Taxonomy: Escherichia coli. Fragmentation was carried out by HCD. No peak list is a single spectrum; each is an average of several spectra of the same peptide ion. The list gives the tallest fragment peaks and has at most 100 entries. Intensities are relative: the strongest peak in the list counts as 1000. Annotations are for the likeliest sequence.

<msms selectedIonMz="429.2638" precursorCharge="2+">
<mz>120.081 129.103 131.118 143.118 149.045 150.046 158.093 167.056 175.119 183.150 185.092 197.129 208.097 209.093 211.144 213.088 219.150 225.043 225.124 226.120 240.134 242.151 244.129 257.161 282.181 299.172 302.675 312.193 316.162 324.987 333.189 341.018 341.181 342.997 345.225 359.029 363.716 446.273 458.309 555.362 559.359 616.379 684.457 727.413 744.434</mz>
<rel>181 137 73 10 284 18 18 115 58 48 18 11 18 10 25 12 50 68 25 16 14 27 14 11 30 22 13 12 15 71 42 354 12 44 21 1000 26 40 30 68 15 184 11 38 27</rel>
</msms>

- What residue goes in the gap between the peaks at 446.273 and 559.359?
  The spacing comes out at 113.086. That corresponds to leucine or isoleucine (L/I), residue mass 113.084.

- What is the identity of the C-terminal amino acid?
  R = arginine.

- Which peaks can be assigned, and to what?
  175.119 (y1); 333.189 (y3); 446.273 (y4); 559.359 (y5); 616.379 (y6); 744.434 (y7); 242.151 (b2); 299.172 (b3); 158.093 (y1-NH3); 316.162 (y3-NH3); 727.413 (y7-NH3); 363.716 (y7-H2O++); 225.124 (b2-NH3)

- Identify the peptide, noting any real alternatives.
  LQGLLGTR
How sure: confident, 99%

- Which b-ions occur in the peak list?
  b2 and b3.

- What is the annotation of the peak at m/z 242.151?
  The ion b2 accounts for m/z 242.151: the first 2 residues (LQ), charge 1+.

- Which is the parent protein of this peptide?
  Peptidoglycan L,D-endopeptidase MepK (mepK, P0AB06), residues 95 to 102.

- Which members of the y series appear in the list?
  y1, y3, y4, y5, y6 and y7.